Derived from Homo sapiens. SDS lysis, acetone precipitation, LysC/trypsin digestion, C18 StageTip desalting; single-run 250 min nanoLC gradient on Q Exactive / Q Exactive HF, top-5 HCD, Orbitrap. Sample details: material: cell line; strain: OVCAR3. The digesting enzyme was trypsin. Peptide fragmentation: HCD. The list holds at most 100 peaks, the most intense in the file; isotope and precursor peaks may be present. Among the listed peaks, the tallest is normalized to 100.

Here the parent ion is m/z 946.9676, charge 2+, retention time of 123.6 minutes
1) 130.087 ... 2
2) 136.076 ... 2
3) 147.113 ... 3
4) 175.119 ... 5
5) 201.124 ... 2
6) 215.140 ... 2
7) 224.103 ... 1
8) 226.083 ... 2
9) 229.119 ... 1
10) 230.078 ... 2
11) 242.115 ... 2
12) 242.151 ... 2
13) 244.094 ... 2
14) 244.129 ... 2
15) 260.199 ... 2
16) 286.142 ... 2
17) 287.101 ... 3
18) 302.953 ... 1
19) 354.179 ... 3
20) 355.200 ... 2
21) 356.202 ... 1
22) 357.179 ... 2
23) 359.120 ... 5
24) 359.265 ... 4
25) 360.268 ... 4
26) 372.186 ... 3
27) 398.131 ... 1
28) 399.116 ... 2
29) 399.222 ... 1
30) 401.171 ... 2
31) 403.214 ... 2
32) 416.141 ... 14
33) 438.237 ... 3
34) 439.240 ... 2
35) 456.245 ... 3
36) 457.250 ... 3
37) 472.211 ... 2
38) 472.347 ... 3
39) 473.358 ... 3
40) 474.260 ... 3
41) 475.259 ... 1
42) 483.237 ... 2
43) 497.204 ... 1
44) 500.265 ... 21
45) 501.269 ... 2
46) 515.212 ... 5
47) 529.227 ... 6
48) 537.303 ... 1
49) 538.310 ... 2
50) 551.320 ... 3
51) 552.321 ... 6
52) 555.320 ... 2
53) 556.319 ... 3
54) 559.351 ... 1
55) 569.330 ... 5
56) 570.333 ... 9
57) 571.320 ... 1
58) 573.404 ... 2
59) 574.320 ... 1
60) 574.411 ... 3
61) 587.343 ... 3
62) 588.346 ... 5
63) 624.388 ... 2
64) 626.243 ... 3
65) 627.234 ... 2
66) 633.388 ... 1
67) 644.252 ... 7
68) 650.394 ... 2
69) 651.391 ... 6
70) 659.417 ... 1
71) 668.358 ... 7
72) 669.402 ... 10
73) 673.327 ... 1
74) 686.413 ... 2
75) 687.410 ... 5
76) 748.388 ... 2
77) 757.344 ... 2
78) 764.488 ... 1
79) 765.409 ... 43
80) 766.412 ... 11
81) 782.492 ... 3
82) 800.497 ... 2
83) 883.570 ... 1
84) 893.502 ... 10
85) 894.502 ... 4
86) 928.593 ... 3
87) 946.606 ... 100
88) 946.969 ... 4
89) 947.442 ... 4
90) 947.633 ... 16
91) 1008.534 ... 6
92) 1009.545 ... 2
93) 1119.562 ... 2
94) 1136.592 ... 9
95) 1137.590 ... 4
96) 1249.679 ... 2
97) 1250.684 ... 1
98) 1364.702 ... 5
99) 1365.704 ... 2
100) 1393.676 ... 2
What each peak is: y1 175.119, internal-LD-CO 201.124, internal-LD 229.119, internal-IQ 242.151, internal-QD 244.094, internal-DK 244.129, internal-GLD 286.142, internal-DIQ 357.179, internal-QDK 372.186, internal-GLDI 399.222, y3 403.214, internal-DKPP 438.237, y4-NH3 483.237, y4 500.265, y4 isotope 501.269, b6-H2O 626.243, b6-NH3 627.234, y6 668.358, y7-NH3 748.388, b7 757.344, y7 765.409, y7 isotope 766.412, y8 893.502, y8 isotope 894.502, precursor++ 946.969, y9 1008.534, y9 isotope 1009.545, y10-NH3 1119.562, y10 1136.592, y10 isotope 1137.590, y11 1249.679, y11 isotope 1250.684, y12 1364.702, y12 isotope 1365.704, b13 1393.676
Likeliest peptide: (+43.01)-SNNGLDIQDKPPAPPMR 99%
Monoisotopic mass: 1891.9210 Da; Precursor error: -0.2 ppm; Share of listed intensity explained: 36%; Protein: Serine/threonine-protein kinase PAK 1 (PAK1, Q13153); Taxon: Homo sapiens; Residues the ladder does not order: S1-L5, P12-A13, P15-M16